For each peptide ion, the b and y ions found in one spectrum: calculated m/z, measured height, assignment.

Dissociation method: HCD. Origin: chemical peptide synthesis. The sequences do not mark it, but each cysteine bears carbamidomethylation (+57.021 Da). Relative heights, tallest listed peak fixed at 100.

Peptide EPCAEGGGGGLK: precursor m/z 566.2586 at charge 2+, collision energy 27
147.113; 5 [y1]
227.103; 1 [b2]
260.197; 2 [y2]
317.218; 2 [y3]
373.196; 1 [y9++]
374.240; 3 [y4]
387.133; 1 [b3]
431.261; 6 [y5]
453.211; 37 [y10++]
458.170; 1 [b4]
488.283; 12 [y6]
501.737; 12 [y11++]
545.304; 100 [y7]
587.213; 1 [b5]
674.347; 59 [y8]
745.384; 36 [y9]
905.415; 18 [y10]

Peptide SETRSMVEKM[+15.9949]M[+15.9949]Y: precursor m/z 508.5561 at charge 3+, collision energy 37
182.081; 45 [y1]
217.082; 45 [b2]
237.619; 4 [b4++]
281.135; 7 [b5++]
329.117; 27 [y2]
474.231; 25 [b4]
476.152; 30 [y3]
561.263; 55 [b5]
598.276; 7 [b10++]
604.247; 15 [y4]
654.293; 12 [y10++]
692.303; 100 [b6]
733.290; 24 [y5]
791.372; 25 [b7]
920.414; 17 [b8]
1048.509; 23 [b9]

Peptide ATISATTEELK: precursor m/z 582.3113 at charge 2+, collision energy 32
147.113; 22 [y1]
173.092; 33 [b2]
260.197; 12 [y2]
286.176; 2 [b3]
373.208; 6 [b4]
389.239; 8 [y3]
496.269; 6 [y9++]
518.282; 10 [y4]
619.330; 9 [y5]
720.377; 28 [y6]
775.383; 3 [b8]
791.415; 38 [y7]
878.447; 100 [y8]
991.531; 24 [y9]

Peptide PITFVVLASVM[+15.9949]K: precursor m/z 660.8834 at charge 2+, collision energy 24
147.113; 10 [y1]
211.144; 42 [b2]
294.148; 4 [y2]
312.192; 29 [b3]
393.217; 4 [y3]
459.260; 19 [b4]
480.249; 29 [y4]
551.286; 31 [y5]
558.329; 28 [b5]
657.397; 25 [b6]
664.370; 33 [y6]
763.438; 53 [y7]
770.481; 12 [b7]
841.518; 14 [b8]
862.507; 29 [y8]
1009.575; 26 [y9]
1110.623; 100 [y10]

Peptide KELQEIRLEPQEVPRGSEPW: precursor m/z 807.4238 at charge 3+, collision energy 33
205.097; 18 [y1]
258.145; 20 [b2]
302.150; 100 [y2]
449.261; 9 [b7++]
499.287; 3 [b4]
505.803; 2 [b8++]
570.325; 24 [b9++]
618.851; 3 [b10++]
628.330; 5 [b5]
641.315; 12 [y11++]
682.880; 7 [b11++]
731.347; 1 [y6]
741.414; 5 [b6]
747.402; 14 [b12++]
796.936; 6 [b13++]
828.400; 47 [y7]
840.429; 11 [y14++]
896.971; 38 [y15++]
927.468; 19 [y8]
961.492; 34 [y16++]
995.539; 4 [b17++]
1025.521; 49 [y17++]
1056.511; 15 [y9]
1060.061; 36 [b18++]
1082.063; 100 [y18++]
1108.587; 2 [b19++]
1139.642; 12 [b9]
1146.585; 72 [y19++]
1184.569; 3 [y10]
1236.695; 5 [b10]
1281.622; 28 [y11]
1410.665; 2 [y12]
1493.796; 2 [b12]

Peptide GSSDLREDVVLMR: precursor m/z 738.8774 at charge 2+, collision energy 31
145.061; 1 [b2]
175.119; 20 [y1]
306.159; 1 [y2]
347.120; 2 [b4]
419.243; 4 [y3]
509.279; 5 [y8++]
518.312; 2 [y4]
529.759; 1 [b10++]
565.821; 100 [y9++]
586.301; 1 [b11++]
617.380; 18 [y5]
623.335; 2 [y10++]
732.407; 3 [y6]
860.374; 17 [b8]
861.450; 6 [y7]
959.443; 5 [b9]
1017.551; 1 [y8]
1058.511; 11 [b10]
1171.595; 7 [b11]
1302.636; 8 [b12]

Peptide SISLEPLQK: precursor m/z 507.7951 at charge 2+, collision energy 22
147.113; 3 [y1]
201.123; 46 [b2]
275.171; 1 [y2]
288.155; 7 [b3]
307.679; 1 [y5++]
364.221; 1 [y6++]
388.255; 1 [y3]
401.239; 1 [b4]
407.737; 10 [y7++]
464.279; 2 [y8++]
485.308; 13 [y4]
530.282; 2 [b5]
614.351; 13 [y5]
727.435; 9 [y6]
740.419; 1 [b7]
814.467; 100 [y7]
868.477; 1 [b8]

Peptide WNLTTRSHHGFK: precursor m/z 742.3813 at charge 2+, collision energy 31
147.113; 27 [y1]
294.181; 29 [y2]
301.130; 52 [b2]
351.203; 97 [y3]
414.214; 11 [b3]
488.262; 77 [y4]
535.778; 10 [y9++]
567.284; 25 [b9++]
592.320; 17 [y10++]
595.794; 54 [b10++]
625.320; 9 [y5]
649.342; 32 [y11++]
669.329; 63 [b11++]
712.353; 13 [y6]
772.410; 11 [b6]
859.442; 8 [b7]
868.454; 5 [y7]
969.501; 27 [y8]
996.501; 100 [b8]
1070.549; 29 [y9]
1133.560; 60 [b9]
1183.633; 22 [y10]
1190.581; 10 [b10]
1297.676; 9 [y11]